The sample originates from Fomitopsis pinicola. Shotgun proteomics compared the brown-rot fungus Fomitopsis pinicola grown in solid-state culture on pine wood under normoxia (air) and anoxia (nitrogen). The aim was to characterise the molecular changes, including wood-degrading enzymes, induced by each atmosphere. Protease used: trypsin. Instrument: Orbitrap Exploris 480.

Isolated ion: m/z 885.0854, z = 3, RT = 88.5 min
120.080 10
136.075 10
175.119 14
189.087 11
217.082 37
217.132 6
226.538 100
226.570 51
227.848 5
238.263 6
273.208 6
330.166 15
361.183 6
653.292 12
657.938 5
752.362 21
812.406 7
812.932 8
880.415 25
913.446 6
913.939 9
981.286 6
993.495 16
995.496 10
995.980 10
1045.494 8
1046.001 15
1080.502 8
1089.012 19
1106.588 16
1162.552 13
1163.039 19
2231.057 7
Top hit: SEIFSTYSDNQPGVLIQVYEGER with a sodium ion in place of a proton (+21.982 Da); the site is not settled
How sure: high, 90%
Not ruled out: none in contention
Source protein: Transcriptional coregulator SSA1 (DAEQUDRAFT_812313, A0A165PFM6)
Location: 425-447
Peak identities:
217.082,b2
880.415,y7
752.362,y6
1089.012,y19^2
1106.588,y9
993.495,y8
1046.001,y18^2 iso1
330.166,b3
175.119,y1
1162.552,y20^2
653.292,y5
189.087,a2
136.075,imm Y
120.080,imm F
1080.502,y19-NH3^2
1045.494,y18^2
913.446,y16^2
361.183,y3